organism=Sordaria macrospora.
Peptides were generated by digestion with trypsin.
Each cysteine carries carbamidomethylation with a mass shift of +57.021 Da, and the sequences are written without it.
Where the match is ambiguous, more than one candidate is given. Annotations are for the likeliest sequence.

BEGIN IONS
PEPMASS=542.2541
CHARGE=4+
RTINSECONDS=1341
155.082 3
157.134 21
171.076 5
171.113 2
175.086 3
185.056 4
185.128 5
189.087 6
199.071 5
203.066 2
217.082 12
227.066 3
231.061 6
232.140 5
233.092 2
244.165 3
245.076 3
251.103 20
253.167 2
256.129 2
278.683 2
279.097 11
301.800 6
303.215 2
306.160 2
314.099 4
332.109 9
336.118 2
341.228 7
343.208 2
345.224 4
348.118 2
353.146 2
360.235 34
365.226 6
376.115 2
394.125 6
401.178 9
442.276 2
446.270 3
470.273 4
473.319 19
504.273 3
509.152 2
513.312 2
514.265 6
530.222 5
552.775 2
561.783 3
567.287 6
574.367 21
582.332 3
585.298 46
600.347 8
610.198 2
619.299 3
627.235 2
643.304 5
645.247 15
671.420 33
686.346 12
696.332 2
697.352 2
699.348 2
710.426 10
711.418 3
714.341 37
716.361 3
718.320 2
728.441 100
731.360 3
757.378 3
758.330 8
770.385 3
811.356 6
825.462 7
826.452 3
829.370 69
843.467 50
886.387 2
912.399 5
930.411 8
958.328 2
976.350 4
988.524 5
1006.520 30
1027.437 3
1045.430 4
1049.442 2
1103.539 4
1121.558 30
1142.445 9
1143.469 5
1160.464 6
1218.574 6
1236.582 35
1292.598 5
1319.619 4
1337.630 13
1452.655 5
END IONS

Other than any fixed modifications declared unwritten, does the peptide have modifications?
None to report.

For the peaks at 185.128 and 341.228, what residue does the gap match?
The peaks are 156.100 apart, matching arginine (R) with residue mass 156.101.

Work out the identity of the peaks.
- 303.215: y2 +RK
- 360.235: y3 +G
- 473.319: y4 +I
- 574.367: y5 +T
- 671.420: y6 +P
- 728.441: y7 +G
- 843.467: y8 +D
- 1006.520: y9 +Y
- 1121.558: y10 +D
- 1236.582: y11 +D
- 1337.630: y12 +T
- 1452.655: y13 +D
- 185.128: b2 +AL
- 341.228: b3 +R
- 470.273: b4 +E
- 585.298: b5 +D
- 714.341: b6 +E
- 829.370: b7 +D
- 930.411: b8 +T
- 1160.464: b10 +DD
- 343.208: y3-NH3
- 278.683: y5-H2O^2
- 710.426: y7-H2O
- 711.418: y7-NH3
- 825.462: y8-H2O
- 988.524: y9-H2O
- 1103.539: y10-H2O
- 552.775: y10-NH3^2
- 1218.574: y11-H2O
- 1319.619: y12-H2O
- 718.320: y13-NH3^2
- 567.287: b5-H2O
- 696.332: b6-H2O
- 811.356: b7-H2O
- 912.399: b8-H2O
- 1027.437: b9-H2O
- 157.134: a2
- 442.276: a4
- 686.346: a6
- 155.082: internal GP
- 171.113: internal IG
- 189.087: internal DT-CO
- 199.071: internal DT-H2O
- 203.066: internal DD-CO
- 217.082: internal DT
- 227.066: internal ED-H2O
- 231.061: internal DD
- 245.076: internal ED
- 251.103: internal DY-CO
- 256.129: internal GPT
- 279.097: internal DY
- 314.099: internal DTD-H2O
- 332.109: internal DTD
- 336.118: internal YDG
- 394.125: internal DDY
- 401.178: internal RED
- 509.152: internal DDYD
- 514.265: internal LRED
- 530.222: internal REDE

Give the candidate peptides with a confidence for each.
ALREDEDTDDYDGPTIGRK
Estimated confidence: 99%

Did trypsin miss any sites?
2, on the C-terminal side of R3 and R18.